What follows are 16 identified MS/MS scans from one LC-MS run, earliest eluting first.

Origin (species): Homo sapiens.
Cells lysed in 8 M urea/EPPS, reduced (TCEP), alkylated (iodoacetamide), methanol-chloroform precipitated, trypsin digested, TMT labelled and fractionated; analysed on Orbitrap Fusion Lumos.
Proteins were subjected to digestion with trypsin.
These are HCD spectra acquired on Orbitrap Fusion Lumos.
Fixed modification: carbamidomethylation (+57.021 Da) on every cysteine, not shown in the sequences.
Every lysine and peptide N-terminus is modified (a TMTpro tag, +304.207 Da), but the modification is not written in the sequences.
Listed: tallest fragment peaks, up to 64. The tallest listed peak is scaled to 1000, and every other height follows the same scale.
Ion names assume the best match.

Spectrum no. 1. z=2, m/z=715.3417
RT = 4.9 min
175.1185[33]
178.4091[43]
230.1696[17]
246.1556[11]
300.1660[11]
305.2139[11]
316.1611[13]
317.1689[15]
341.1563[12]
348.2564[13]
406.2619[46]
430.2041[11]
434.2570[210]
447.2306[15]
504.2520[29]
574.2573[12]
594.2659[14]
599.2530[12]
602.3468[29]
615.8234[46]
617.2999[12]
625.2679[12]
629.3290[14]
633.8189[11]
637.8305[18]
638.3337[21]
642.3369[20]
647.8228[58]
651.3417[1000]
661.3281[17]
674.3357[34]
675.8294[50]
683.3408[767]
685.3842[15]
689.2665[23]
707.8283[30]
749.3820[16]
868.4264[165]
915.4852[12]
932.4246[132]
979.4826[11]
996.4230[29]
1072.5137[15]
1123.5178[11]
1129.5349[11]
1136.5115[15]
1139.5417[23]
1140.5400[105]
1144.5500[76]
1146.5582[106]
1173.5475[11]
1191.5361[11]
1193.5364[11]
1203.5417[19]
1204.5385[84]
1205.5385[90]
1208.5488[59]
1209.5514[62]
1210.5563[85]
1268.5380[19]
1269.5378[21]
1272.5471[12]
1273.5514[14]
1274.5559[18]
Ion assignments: 175.1185: y1+; 246.1556: y2+; 447.2306: y4+; 594.2659: y5+; 341.1563: y6++; 996.4230: y9+; 434.2570: b1+; 602.3468: b3+; 749.3820: b4+; 316.1611: y3-NH3+; 430.2041: y4-NH3+; 617.2999: y6-CH4SO+; 932.4246: y9-CH4SO+; 685.3842: b4-CH4SO+; 406.2619: a1+; 683.3408: precursor-CH4SO++; 305.2139: intact tag
Interpretation: EPAM(ox)SM(ox)NSAR (0.90)
Mods: oxidation on M4 and oxidation on M6
Molecular formula: C50[13C]7H97N15[15N]2O21S2
Cleavages seen: 7 of 9
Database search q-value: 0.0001

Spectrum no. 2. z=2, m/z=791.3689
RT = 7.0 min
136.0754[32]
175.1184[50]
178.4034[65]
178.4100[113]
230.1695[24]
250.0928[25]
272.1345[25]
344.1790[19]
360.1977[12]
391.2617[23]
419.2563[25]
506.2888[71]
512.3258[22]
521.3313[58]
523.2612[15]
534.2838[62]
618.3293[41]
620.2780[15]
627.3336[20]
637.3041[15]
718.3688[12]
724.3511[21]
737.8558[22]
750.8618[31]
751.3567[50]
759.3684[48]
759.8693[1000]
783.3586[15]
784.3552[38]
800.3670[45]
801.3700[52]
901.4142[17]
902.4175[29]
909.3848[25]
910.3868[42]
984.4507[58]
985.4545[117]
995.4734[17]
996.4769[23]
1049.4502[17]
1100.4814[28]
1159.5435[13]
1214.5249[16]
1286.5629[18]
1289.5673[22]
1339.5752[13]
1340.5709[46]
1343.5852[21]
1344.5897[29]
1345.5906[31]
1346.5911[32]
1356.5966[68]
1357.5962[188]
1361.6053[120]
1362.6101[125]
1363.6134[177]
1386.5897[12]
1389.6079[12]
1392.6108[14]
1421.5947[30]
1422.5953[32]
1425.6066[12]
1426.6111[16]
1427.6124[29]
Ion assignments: 175.1184: y1+; 360.1977: y3+; 523.2612: y4+; 637.3041: y5+; 800.3670: y6+; 901.4142: y7+; 419.2563: b1+; 534.2838: b2+; 272.1345: y2-NH3+; 620.2780: y5-NH3+; 984.4507: y8-CH4SO+; 718.3688: b4-CH4SO+; 995.4734: b6-CH4SO+; 1389.6079: b9-H2O+; 391.2617: a1+; 506.2888: a2+; 759.3684: precursor-CH4SO++; 136.0754: Imm-Y
Interpretation: NDM(ox)TYNYANR (0.90)
Mods: oxidation on M3
Molecular formula: C60[13C]7H101N17[15N]2O23S
Cleavages seen: 8 of 9
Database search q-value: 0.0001

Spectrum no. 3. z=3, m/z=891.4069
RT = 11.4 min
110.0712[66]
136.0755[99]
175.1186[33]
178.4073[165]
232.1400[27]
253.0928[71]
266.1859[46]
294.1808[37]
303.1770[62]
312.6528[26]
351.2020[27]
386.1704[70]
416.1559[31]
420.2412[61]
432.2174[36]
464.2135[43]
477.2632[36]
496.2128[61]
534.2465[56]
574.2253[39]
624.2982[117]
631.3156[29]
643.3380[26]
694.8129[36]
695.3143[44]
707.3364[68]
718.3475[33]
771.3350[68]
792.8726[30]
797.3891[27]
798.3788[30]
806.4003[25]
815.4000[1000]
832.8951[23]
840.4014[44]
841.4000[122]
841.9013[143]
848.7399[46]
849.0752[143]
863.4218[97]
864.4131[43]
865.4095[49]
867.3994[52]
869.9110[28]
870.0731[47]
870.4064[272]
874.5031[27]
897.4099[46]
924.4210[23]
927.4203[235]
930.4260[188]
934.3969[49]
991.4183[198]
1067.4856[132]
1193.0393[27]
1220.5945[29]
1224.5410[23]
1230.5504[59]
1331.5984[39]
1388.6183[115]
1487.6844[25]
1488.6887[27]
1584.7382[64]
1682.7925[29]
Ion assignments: 175.1186: y1+; 232.1400: y2+; 303.1770: y3+; 432.2174: y4+; 631.3156: y6+; 718.3475: y7+; 815.4000: y8+; 930.4260: y9+; 1067.4856: y10+; 534.2465: y10++; 1230.5504: y11+; 1331.5984: y12+; 1388.6183: y13+; 694.8129: y13++; 1487.6844: y14+; 1584.7382: y15+; 792.8726: y15++; 841.4000: y16++; 869.9110: y17++; 420.2412: b1+; 477.2632: b2+; 624.2982: b3+; 771.3350: b4+; 934.3969: b5+; 991.4183: b6+; 797.3891: y8-H2O+; 798.3788: y8-NH3+; 707.3364: b4-CH4SO+; 927.4203: b6-CH4SO+; 1220.5945: b9-CH4SO+; 870.0731: precursor-CH4SO+++; 253.0928: int HD; 294.1808: int PPV; 351.2020: int GPPV; 416.1559: int YHD; 110.0712: Imm-H; 136.0755: Imm-Y; 695.3143: y13++ isotope; 841.9013: y16++ isotope; 1488.6887: y14+ isotope
Interpretation: DGM(ox)M(ox)YGPPVGTYHDPSAQEAGR (0.99)
Mods: oxidation on M3 and oxidation on M4
Molecular formula: C107[13C]7H171N29[15N]2O39S2
Cleavages seen: 20 of 21
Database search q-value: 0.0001

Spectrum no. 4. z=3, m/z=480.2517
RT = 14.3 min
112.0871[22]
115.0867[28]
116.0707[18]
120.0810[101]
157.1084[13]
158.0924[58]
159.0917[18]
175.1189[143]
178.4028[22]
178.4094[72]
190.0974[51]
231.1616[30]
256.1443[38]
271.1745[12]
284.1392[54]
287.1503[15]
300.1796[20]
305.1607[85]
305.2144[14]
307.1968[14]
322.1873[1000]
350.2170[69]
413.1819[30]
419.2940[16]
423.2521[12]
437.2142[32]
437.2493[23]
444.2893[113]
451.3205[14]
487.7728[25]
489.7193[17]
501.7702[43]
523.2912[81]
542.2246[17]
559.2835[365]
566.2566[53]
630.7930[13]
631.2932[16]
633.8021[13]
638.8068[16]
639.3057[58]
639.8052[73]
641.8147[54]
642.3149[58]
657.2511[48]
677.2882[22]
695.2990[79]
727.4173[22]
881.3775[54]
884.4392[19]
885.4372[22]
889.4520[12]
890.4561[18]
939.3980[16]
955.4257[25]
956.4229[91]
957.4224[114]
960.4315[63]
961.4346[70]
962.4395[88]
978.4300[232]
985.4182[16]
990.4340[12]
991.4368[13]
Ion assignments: 175.1189: y1+; 322.1873: y2+; 437.2142: y3+; 566.2566: y4+; 695.2990: y5+; 881.3775: y6+; 978.4300: y7+; 489.7193: y7++; 231.1616: b1++; 437.2493: b4++; 501.7702: b5++; 559.2835: b6++; 157.1084: y1-H2O+; 158.0924: y1-NH3+; 305.1607: y2-NH3+; 677.2882: y5-H2O+; 271.1745: b2-NH3++; 727.4173: b3-NH3+; 256.1443: int PW-CO; 284.1392: int PW; 413.1819: int PWE; 542.2246: int PWEE; 657.2511: int PWEED; 112.0871: Imm-R-NH3; 120.0810: Imm-F; 159.0917: Imm-W; 305.2144: intact tag
Interpretation: RPWEEDFR (0.99)
Mods: only the fixed ones
Molecular formula: C59[13C]7H96N16[15N]2O18
Cleavages seen: 7 of 7
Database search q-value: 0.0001

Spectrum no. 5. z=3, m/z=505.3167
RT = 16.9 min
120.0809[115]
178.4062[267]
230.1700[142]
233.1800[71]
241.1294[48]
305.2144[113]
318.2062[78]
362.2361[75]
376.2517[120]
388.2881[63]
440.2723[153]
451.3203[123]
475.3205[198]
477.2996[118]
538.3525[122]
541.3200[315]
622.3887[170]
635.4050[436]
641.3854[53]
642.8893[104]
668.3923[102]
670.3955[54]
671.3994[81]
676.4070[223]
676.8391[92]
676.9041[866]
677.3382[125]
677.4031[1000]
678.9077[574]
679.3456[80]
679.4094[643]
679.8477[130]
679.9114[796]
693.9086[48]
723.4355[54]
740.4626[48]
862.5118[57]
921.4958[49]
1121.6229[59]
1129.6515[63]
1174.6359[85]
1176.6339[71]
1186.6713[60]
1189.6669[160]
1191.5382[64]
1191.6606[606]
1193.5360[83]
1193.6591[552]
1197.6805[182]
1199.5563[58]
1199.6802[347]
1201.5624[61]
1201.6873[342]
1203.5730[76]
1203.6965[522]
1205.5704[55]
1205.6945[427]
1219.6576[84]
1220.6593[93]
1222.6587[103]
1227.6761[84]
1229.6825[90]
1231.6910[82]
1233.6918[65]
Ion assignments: 451.3203: y1+; 538.3525: y2+; 635.4050: y3+; 318.2062: y3++; 362.2361: b1+; 475.3205: b2+; 622.3887: b3+; 723.4355: b4+; 440.2723: b5++; 862.5118: b5-NH3+; 120.0809: Imm-F; 305.2144: intact tag
Interpretation: GIFTRPSK (0.90)
Mods: only the fixed ones
Molecular formula: C57[13C]14H118N14[15N]4O17
Cleavages seen: 7 of 7
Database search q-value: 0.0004

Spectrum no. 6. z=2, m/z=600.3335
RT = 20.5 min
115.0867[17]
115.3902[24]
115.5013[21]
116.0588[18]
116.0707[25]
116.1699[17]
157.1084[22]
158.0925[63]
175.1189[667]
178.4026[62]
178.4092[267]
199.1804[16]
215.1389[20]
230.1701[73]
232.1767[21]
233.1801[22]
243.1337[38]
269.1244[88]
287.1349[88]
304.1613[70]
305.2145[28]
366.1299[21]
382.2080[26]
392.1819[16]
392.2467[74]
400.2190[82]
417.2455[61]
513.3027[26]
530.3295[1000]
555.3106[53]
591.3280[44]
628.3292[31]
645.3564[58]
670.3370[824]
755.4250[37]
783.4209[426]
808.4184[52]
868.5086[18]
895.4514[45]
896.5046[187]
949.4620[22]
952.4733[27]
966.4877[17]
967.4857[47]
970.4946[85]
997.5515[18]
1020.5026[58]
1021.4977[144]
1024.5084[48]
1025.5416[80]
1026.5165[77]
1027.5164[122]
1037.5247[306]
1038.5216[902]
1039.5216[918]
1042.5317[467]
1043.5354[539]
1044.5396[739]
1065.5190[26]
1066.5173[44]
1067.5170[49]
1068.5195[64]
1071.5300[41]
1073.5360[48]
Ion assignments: 175.1189: y1+; 304.1613: y2+; 417.2455: y3+; 530.3295: y4+; 645.3564: y5+; 808.4184: y6+; 392.2467: b1+; 555.3106: b2+; 670.3370: b3+; 783.4209: b4+; 896.5046: b5+; 1025.5416: b6+; 157.1084: y1-H2O+; 158.0925: y1-NH3+; 287.1349: y2-NH3+; 400.2190: y3-NH3+; 513.3027: y4-NH3+; 628.3292: y5-NH3+; 755.4250: a4+; 868.5086: a5+; 997.5515: a6+; 591.3280: precursor-H2O++; 215.1389: int LE-CO; 243.1337: int LE; 392.1819: int YDI; 305.2145: intact tag
Interpretation: SYDILER (0.99)
Mods: only the fixed ones
Molecular formula: C47[13C]7H87N11[15N]2O17
Cleavages seen: 6 of 6
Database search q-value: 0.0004

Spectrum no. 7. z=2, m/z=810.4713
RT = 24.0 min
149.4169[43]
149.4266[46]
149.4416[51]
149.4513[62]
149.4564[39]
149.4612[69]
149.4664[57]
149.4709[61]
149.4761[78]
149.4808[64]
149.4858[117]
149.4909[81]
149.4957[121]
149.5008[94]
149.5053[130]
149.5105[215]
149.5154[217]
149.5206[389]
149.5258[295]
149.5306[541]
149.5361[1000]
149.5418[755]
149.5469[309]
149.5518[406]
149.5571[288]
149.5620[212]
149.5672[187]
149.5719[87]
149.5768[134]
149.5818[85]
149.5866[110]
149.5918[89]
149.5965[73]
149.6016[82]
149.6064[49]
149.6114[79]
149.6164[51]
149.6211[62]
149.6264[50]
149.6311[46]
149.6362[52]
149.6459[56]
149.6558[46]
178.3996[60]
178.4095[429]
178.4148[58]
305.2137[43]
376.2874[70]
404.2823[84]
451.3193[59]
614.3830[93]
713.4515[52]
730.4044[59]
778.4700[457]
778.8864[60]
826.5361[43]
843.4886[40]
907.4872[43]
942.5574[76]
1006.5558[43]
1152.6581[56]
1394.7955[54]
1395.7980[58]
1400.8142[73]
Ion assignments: 451.3193: y1+; 614.3830: y2+; 713.4515: y3+; 826.5361: y4+; 404.2823: b1+; 907.4872: b5+; 1006.5558: b6+; 1152.6581: y7-CH4SO+; 730.4044: b4-CH4SO+; 843.4886: b5-CH4SO+; 942.5574: b6-CH4SO+; 376.2874: a1+; 778.4700: precursor-CH4SO++; 305.2137: intact tag
Interpretation: VM(ox)QDIVYK (0.90)
Mods: oxidation on M2
Molecular formula: C61[13C]14H124N12[15N]4O20S
Cleavages seen: 5 of 7
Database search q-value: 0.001

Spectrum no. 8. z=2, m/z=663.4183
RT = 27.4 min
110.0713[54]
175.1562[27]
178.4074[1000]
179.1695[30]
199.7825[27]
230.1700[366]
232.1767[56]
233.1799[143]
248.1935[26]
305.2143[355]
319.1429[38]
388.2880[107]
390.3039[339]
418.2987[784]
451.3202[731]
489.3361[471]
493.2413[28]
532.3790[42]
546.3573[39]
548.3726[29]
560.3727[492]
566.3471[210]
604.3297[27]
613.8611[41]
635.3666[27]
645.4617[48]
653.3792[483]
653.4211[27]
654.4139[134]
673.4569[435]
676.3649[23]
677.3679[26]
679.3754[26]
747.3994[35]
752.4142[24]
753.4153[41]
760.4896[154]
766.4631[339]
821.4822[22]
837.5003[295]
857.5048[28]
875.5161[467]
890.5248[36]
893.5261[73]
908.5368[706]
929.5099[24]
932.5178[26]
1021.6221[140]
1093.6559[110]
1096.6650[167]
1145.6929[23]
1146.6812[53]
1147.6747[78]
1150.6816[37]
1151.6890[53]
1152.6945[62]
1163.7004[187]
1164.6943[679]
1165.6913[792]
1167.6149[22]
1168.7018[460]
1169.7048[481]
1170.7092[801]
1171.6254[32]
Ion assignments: 451.3202: y1+; 566.3471: y2+; 653.3792: y3+; 766.4631: y4+; 837.5003: y5+; 908.5368: y6+; 418.2987: b1+; 489.3361: b2+; 560.3727: b3+; 673.4569: b4+; 760.4896: b5+; 875.5161: b6+; 635.3666: y3-H2O+; 890.5248: y6-H2O+; 857.5048: b6-H2O+; 390.3039: a1+; 532.3790: a3+; 645.4617: a4+; 654.4139: precursor-H2O++; 305.2143: intact tag
Interpretation: IAALSDK (0.99)
Mods: only the fixed ones
Molecular formula: C47[13C]14H106N10[15N]4O17
Cleavages seen: 6 of 6
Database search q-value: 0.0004

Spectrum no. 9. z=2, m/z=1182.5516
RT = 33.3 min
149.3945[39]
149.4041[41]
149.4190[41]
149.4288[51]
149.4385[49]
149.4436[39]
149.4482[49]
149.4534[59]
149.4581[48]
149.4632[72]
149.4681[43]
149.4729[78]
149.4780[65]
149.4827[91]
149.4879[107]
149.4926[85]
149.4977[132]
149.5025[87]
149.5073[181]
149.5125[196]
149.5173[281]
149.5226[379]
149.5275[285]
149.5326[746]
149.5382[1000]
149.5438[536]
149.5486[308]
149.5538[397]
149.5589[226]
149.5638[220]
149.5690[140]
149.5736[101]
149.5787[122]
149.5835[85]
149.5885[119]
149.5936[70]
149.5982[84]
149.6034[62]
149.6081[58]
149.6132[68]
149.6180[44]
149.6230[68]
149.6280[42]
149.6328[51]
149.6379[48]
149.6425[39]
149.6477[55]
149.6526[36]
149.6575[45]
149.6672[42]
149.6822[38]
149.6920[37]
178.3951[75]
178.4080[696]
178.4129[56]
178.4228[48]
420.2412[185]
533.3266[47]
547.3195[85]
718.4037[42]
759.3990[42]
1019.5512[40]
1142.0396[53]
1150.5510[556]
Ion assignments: 547.3195: y5+; 420.2412: b1+; 533.3266: b2+; 718.4037: b4+; 759.3990: y7-CH4SO+; 1019.5512: y9-CH4SO+; 1150.5510: precursor-CH4SO++
Interpretation: DIGQCCNEFIM(ox)EGTLTR (0.90)
Mods: oxidation on M11
Molecular formula: C91[13C]7H159N25[15N]2O34S3
Cleavages seen: 4 of 16
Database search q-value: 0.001

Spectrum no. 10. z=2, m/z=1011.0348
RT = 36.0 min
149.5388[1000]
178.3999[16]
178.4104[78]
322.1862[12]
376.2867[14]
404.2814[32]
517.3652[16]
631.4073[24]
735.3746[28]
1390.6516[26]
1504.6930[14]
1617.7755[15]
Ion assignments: 322.1862: y2+; 735.3746: y6+; 1390.6516: y12+; 1504.6930: y13+; 1617.7755: y14+; 404.2814: b1+; 517.3652: b2+; 631.4073: b3+; 376.2867: a1+
Interpretation: VINPVEQSDANVEFR (0.90)
Mods: only the fixed ones
Molecular formula: C82[13C]7H142N22[15N]2O29
Cleavages seen: 5 of 14
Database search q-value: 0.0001

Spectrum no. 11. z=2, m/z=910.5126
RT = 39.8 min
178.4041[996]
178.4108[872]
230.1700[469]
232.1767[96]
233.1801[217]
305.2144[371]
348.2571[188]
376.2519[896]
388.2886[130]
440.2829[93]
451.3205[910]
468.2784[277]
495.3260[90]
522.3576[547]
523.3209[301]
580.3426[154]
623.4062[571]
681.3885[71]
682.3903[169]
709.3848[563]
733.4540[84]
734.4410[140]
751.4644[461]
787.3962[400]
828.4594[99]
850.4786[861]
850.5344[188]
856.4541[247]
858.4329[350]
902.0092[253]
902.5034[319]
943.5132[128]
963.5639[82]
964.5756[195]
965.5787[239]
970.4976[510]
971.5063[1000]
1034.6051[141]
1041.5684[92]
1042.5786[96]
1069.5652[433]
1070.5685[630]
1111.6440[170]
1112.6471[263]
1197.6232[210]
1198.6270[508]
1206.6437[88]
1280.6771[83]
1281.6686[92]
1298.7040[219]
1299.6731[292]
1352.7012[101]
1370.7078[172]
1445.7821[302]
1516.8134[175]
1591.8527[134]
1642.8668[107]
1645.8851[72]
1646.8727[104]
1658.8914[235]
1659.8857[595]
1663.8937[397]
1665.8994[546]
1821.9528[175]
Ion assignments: 451.3205: y1+; 522.3576: y2+; 623.4062: y3+; 751.4644: y4+; 850.5344: y5+; 964.5756: y6+; 1111.6440: y7+; 376.2519: b1+; 523.3209: b2+; 580.3426: b3+; 709.3848: b4+; 856.4541: b5+; 970.4976: b6+; 1069.5652: b7+; 1197.6232: b8+; 733.4540: y4-H2O+; 734.4410: y4-NH3+; 348.2571: a1+; 495.3260: a2+; 681.3885: a4+; 828.4594: a5+; 1041.5684: a7+; 902.0092: precursor-NH3++; 305.2144: intact tag; 902.5034: precursor-NH3++ isotope; 1042.5786: a7+ isotope
Interpretation: AFGEFNVQTAK (0.99)
Mods: only the fixed ones
Molecular formula: C71[13C]14H132N16[15N]4O23
Cleavages seen: 10 of 10
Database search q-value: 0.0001

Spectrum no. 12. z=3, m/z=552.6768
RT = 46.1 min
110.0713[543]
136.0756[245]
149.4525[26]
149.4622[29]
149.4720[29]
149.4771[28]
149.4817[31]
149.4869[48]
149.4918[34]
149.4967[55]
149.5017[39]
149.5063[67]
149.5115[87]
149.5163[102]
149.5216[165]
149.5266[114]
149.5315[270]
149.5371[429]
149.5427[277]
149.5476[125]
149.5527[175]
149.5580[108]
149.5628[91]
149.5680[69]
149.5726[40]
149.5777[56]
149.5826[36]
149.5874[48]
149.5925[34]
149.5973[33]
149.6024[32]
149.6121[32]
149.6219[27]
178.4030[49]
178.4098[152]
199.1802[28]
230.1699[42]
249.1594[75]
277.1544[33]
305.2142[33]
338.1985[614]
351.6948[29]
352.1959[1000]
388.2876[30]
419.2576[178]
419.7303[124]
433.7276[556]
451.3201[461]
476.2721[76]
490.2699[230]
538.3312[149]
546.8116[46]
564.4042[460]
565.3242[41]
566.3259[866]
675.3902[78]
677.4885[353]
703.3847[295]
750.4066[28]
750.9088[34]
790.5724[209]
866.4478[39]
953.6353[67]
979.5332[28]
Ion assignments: 451.3201: y1+; 564.4042: y2+; 677.4885: y3+; 790.5724: y4+; 953.6353: y5+; 419.2576: b1+; 566.3259: b2+; 703.3847: b3+; 352.1959: b3++; 866.4478: b4+; 433.7276: b4++; 979.5332: b5+; 490.2699: b5++; 546.8116: b6++; 538.3312: a2+; 675.3902: a3+; 249.1594: int YL-CO; 277.1544: int YL; 110.0713: Imm-H; 136.0756: Imm-Y; 305.2142: intact tag
Interpretation: NFHYLLIK (0.99)
Mods: only the fixed ones
Molecular formula: C68[13C]14H128N14[15N]4O17
Cleavages seen: 7 of 7
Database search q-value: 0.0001

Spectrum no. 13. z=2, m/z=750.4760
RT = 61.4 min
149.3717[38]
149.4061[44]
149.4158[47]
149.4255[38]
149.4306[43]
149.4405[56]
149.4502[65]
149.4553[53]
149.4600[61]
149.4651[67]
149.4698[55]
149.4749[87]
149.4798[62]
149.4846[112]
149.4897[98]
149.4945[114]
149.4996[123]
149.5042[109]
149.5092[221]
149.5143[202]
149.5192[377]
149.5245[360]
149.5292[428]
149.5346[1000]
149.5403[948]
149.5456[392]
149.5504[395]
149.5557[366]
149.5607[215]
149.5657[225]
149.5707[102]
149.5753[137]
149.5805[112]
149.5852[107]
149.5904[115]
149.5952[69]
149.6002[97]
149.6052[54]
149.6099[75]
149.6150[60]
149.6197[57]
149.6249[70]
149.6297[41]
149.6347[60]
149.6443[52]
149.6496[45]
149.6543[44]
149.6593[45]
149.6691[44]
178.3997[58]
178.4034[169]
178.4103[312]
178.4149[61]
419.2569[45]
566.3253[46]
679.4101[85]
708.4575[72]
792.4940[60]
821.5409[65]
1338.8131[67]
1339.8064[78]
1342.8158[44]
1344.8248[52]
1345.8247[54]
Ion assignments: 708.4575: y4+; 821.5409: y5+; 419.2569: b1+; 566.3253: b2+; 679.4101: b3+; 792.4940: b4+
Interpretation: NFILGSLK (0.90)
Mods: only the fixed ones
Molecular formula: C58[13C]14H120N12[15N]4O17
Cleavages seen: 4 of 7
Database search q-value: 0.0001

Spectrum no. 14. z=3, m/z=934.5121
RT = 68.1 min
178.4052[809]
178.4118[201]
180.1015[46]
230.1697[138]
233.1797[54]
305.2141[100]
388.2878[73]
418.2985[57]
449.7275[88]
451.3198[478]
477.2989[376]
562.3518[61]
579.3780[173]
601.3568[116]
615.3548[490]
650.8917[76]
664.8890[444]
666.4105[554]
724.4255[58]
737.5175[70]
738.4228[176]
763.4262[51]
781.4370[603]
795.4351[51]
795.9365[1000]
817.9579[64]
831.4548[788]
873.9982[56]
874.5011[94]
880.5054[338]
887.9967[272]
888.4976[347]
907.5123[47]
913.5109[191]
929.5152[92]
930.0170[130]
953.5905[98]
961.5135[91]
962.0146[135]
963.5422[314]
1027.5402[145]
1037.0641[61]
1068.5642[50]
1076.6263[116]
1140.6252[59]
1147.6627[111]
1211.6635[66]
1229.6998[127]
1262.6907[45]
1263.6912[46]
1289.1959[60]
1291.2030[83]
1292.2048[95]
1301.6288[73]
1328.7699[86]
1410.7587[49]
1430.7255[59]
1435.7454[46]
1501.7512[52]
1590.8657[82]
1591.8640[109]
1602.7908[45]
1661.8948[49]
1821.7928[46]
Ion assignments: 451.3198: y1+; 579.3780: y2+; 666.4105: y3+; 781.4370: y4+; 880.5054: y5+; 1027.5402: y6+; 1140.6252: y7+; 1211.6635: y8+; 737.5175: b1+; 953.5905: b3+; 477.2989: b3++; 1229.6998: b5+; 615.3548: b5++; 1328.7699: b6+; 664.8890: b6++; 738.4228: b7++; 1590.8657: b8+; 795.9365: b8++; 1661.8948: b9+; 831.4548: b9++; 887.9967: b10++; 961.5135: b11++; 1068.5642: b13++; 562.3518: y2-NH3+; 763.4262: y4-H2O+; 963.5422: y6-CH4SO+; 1076.6263: y7-CH4SO+; 1147.6627: y8-CH4SO+; 1262.6907: y9-CH4SO+; 305.2141: intact tag; 888.4976: b10++ isotope; 962.0146: b11++ isotope; 1263.6912: y9-CH4SO+ isotope; 1591.8640: b8+ isotope
Interpretation: KTDFEVFDALM(ox)VDSQK (0.99)
Mods: oxidation on M11
Molecular formula: C107[13C]21H204N22[15N]6O38S
Cleavages seen: 13 of 15
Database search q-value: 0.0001

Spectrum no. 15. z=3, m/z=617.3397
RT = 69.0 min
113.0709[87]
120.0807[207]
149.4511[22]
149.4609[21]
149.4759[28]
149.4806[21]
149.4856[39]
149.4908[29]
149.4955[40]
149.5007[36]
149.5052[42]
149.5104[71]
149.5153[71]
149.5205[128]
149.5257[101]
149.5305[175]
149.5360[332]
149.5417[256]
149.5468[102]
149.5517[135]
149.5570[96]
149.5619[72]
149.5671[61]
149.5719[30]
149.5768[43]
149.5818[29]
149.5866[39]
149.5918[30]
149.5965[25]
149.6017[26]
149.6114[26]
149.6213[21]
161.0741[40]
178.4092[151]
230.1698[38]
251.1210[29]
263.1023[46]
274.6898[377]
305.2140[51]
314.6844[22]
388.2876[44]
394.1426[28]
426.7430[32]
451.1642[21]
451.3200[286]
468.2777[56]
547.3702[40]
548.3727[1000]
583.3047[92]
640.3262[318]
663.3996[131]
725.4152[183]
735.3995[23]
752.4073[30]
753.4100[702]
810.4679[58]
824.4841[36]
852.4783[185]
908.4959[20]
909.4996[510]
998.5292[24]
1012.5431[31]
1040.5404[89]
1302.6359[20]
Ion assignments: 451.3200: y1+; 548.3727: y2+; 274.6898: y2++; 663.3996: y3+; 810.4679: y4+; 998.5292: y6+; 468.2777: b1+; 583.3047: b2+; 640.3262: b3+; 753.4100: b4+; 852.4783: b5+; 909.4996: b6+; 1040.5404: b7+; 1302.6359: b9+; 735.3995: b4-H2O+; 725.4152: a4+; 824.4841: a5+; 1012.5431: a7+; 263.1023: int FD; 394.1426: int MFD; 451.1642: int GMFD; 120.0807: Imm-F; 305.2140: intact tag
Interpretation: YDGLVGMFDPK (0.99)
Mods: only the fixed ones
Molecular formula: C73[13C]14H134N14[15N]4O23S
Cleavages seen: 10 of 10
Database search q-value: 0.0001

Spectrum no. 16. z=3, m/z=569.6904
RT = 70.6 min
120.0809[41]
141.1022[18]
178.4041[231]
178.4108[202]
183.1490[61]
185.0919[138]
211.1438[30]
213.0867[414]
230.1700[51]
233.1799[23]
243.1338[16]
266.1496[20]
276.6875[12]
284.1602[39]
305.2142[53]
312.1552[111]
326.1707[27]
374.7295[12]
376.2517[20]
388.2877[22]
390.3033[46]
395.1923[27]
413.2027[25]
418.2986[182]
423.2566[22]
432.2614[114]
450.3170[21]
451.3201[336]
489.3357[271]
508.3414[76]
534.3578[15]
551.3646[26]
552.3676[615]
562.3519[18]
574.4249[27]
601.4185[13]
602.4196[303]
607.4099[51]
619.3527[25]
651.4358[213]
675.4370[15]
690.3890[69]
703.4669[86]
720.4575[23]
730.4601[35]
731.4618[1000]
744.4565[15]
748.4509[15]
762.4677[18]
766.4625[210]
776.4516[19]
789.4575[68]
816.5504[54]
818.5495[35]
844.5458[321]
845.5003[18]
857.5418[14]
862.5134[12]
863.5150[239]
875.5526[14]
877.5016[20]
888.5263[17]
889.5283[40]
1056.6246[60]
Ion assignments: 451.3201: y1+; 552.3676: y2+; 276.6875: y2++; 651.4358: y3+; 766.4625: y4+; 863.5150: y5+; 432.2614: y5++; 418.2986: b1+; 489.3357: b2+; 602.4196: b3+; 731.4618: b4+; 844.5458: b5+; 1056.6246: b7+; 534.3578: y2-H2O+; 748.4509: y4-H2O+; 374.7295: y4-H2O++; 845.5003: y5-H2O+; 423.2566: y5-H2O++; 390.3033: a1+; 574.4249: a3+; 703.4669: a4+; 816.5504: a5+; 183.1490: int LP-CO; 185.0919: int PD-CO; 211.1438: int LP; 213.0867: int PD; 243.1338: int LE; 312.1552: int PDV; 326.1707: int LPD; 413.2027: int PDVT; 305.2142: intact tag
Interpretation: LALELPDVTK (0.99)
Mods: only the fixed ones
Molecular formula: C66[13C]14H137N13[15N]4O22
Cleavages seen: 9 of 9
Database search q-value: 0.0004